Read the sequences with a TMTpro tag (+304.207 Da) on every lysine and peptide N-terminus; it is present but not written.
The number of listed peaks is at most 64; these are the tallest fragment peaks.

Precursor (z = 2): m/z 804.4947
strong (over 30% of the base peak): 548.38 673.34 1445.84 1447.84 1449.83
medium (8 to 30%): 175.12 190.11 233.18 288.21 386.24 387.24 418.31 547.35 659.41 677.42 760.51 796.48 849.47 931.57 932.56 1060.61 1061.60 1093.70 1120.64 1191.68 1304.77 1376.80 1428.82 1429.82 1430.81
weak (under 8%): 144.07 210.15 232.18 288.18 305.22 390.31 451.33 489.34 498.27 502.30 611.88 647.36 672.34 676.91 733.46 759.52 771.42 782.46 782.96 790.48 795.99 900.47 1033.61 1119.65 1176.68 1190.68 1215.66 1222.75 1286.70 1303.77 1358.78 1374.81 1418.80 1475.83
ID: LIERDEPK
ID confidence: good
Also possible: -
Formula: C59[13C]14H124N14[15N]4O21
Share of listed intensity explained: 17%
Bond coverage: 4 of 7
Neutral mass: 1606.975 Da
Order not fixed by the main ion series: I2-D5
Peak identities:
305.22: whole tag
390.31: a1
418.31: b1
451.33: y1
548.38: y2
659.41: y3-H2O
677.42: y3
931.57: b5
1060.61: b6
1190.68: y7

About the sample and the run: The sample analysed here came from Mus musculus. Experimental condition: run type: fraction series; material: hippocampus; fraction: 9. The digestion used trypsin. The instrument in this experiment was Orbitrap Exploris 480; ions were fragmented by HCD.